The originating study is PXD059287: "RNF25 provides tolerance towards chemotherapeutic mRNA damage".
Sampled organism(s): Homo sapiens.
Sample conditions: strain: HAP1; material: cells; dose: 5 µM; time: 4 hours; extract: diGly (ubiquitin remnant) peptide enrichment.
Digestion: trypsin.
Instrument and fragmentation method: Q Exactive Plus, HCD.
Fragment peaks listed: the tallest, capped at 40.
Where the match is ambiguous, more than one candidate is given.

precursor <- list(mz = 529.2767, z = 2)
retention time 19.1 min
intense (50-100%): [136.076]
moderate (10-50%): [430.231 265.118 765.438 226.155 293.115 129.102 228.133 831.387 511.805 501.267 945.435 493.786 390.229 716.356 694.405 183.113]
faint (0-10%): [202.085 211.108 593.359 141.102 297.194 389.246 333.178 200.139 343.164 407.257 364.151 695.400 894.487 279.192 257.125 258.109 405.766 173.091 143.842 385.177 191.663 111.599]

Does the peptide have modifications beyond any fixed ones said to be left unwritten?
Yes, the following: a SILAC label on K9.

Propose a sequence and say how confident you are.
YEATSVQQK[+4.0251] - high, 99%

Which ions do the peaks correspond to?
136.076	imm Y
173.091	int. AT
200.139	int. VQ-28
228.133	int. VQ
257.125	int. QQ
265.118	a2
279.192	y2
293.115	b2
364.151	b3
389.246	y3-18
390.229	y3-17
407.257	y3
593.359	y5
694.405	y6
765.438	y7
894.487	y8